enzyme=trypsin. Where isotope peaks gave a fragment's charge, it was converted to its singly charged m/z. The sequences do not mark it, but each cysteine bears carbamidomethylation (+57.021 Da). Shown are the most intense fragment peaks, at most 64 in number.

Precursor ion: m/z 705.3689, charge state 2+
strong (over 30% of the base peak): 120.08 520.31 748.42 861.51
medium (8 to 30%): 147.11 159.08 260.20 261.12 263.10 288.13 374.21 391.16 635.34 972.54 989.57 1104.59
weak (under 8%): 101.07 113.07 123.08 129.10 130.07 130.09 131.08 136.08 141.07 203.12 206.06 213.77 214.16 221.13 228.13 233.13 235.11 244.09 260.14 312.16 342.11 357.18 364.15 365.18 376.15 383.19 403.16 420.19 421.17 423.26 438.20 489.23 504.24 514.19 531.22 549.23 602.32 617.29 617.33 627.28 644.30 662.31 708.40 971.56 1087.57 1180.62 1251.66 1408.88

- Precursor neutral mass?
  Multiplying (m/z − 1.00728) by 2 gives a neutral mass of 1408.723 Da.

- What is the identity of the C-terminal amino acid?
  Lysine, symbol K.

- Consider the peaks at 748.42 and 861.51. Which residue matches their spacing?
  That is a gap of 113.09, so it matches leucine or isoleucine (L/I) (residue mass 113.08).

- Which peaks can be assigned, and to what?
  101.07 = Q immonium, 120.08 = F immonium, 129.10 = y1-H2O, 130.09 = y1-NH3, 131.08 = a2, 136.08 = Y immonium, 141.07 = b2-H2O, 147.11 = y1, 159.08 = b2, 233.13 = internal PY-CO, 235.11 = internal FD-CO, 244.09 = internal DQ, 260.20 = y2, 261.12 = internal PY, 263.10 = internal FD, 288.13 = b3-H2O, 357.18 = internal DQI, 364.15 = internal TFD, 374.21 = internal PYL, 376.15 = internal DPY, 391.16 = internal FDQ, 403.16 = b4-H2O, 421.17 = b4, 423.26 = y3, 489.23 = internal IDPY, 504.24 = internal FDQI, 520.31 = y4, 531.22 = b5-H2O, 549.23 = b5, 617.33 = y5-H2O, 635.34 = y5, 644.30 = b6-H2O, 662.31 = b6, 748.42 = y6, 861.51 = y7, 971.56 = y8-H2O, 972.54 = y8-NH3, 989.57 = y8, 1087.57 = y9-NH3, 1104.59 = y9, 1251.66 = y10

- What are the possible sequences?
  GTFDQIIDPYLK
P(correct): 99%